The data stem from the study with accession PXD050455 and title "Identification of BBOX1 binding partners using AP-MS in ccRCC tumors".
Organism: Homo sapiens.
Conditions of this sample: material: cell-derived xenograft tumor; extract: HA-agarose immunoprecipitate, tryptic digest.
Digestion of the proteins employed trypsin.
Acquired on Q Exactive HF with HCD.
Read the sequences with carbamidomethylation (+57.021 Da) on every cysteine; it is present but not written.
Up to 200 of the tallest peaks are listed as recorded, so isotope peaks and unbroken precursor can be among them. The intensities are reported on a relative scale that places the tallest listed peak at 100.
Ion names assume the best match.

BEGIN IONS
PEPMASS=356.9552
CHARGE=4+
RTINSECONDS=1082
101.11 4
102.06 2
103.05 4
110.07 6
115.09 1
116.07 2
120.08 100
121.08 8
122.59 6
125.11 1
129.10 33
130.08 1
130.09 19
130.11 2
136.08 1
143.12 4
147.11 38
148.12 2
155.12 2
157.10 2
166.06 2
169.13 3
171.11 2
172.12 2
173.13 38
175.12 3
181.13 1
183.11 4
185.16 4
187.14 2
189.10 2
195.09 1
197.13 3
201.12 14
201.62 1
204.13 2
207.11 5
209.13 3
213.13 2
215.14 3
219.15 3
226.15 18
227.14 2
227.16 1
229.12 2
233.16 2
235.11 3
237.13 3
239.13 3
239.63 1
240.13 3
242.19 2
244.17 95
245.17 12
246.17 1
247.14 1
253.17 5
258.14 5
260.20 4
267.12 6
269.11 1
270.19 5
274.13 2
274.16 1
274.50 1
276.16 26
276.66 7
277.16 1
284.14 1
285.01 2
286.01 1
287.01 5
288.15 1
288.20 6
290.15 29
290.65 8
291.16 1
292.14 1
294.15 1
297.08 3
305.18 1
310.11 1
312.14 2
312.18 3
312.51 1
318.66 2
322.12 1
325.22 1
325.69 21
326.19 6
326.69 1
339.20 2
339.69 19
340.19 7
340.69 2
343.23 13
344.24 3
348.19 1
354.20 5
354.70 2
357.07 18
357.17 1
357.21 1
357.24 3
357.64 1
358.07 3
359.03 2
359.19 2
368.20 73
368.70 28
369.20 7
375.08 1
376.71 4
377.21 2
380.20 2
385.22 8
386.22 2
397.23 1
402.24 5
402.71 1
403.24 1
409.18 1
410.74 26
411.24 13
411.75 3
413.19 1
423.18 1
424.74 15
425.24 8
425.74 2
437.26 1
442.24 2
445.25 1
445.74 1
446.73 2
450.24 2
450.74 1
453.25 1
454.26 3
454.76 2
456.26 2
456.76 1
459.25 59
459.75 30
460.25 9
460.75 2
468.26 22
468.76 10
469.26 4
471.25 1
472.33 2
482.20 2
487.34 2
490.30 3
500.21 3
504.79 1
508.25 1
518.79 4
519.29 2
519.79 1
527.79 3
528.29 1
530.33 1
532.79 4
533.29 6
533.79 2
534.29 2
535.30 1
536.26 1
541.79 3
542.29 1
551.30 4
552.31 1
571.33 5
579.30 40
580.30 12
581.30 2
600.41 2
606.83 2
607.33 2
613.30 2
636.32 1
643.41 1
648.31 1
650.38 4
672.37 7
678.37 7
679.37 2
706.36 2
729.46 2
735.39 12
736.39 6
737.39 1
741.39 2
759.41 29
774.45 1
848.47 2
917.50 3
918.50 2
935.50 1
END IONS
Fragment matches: 147.11 is y1 +K; 204.13 is y2 +G; 305.18 is y3 +T; 402.24 is y4 +P; 201.62 is y4++; 530.33 is y5 +K; 643.41 is y6 +L; 215.14 is y6+++; 774.45 is y7 +M; 456.26 is y8++ +H; 504.79 is y9++ +P; 533.29 is y10++ +G; 606.83 is y11++ +F; 129.10 is y1-H2O; 130.09 is y1-NH3; 288.15 is y3-NH3; 185.16 is a2; 101.11 is imm K; 110.07 is imm H; 120.08 is imm F; 121.08 is imm F M+1; 130.11 is y1-H2O M+1; 148.12 is y1 M+1; 403.24 is y4 M+1; 533.79 is y10++ M+1; 534.29 is y10++ M+2; 607.33 is y11++ M+1
Ranking: {"VLFGPHMLKPTGK": "tentative, 60%", "none of these": "tentative, 40%"}
Precursor neutral mass: 1423.792 Da